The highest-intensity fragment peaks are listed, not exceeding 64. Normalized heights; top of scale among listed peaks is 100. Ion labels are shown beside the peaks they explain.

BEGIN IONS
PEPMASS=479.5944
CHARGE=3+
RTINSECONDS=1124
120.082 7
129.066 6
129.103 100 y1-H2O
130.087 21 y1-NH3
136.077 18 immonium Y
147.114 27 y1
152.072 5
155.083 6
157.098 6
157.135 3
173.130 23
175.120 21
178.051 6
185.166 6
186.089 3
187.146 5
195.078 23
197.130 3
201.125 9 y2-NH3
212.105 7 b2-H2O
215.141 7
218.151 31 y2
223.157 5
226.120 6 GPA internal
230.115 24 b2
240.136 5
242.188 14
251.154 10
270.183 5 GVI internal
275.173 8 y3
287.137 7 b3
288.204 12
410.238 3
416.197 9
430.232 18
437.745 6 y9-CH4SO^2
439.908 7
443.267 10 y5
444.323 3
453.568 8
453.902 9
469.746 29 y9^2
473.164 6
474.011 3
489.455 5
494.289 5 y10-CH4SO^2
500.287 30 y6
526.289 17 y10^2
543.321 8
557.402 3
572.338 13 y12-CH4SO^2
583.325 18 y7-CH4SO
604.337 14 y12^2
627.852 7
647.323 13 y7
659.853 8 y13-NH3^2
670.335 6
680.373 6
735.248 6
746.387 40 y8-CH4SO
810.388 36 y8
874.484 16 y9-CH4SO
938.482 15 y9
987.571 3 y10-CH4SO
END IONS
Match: TQGVIKYM[Oxidation]GPAGAK (0.99)
Calculated mass: 1435.7493 Da
Precursor error: +8.4 ppm
Bonds covered: 11 of 13
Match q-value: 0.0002
Protein: DNA mismatch repair protein Msh2 (MSH2, P43246)
Protein positions: 60-73
Taxon: Homo sapiens

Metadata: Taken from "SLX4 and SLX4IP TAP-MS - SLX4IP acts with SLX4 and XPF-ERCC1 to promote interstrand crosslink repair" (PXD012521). Sample from Homo sapiens. Sample conditions: strain: HEK293T; material: cells; treatment: untreated; extract: tandem affinity purification (streptavidin and S-protein beads). The digestion used trypsin. The instrument in this experiment was Q Exactive; ions were fragmented by HCD.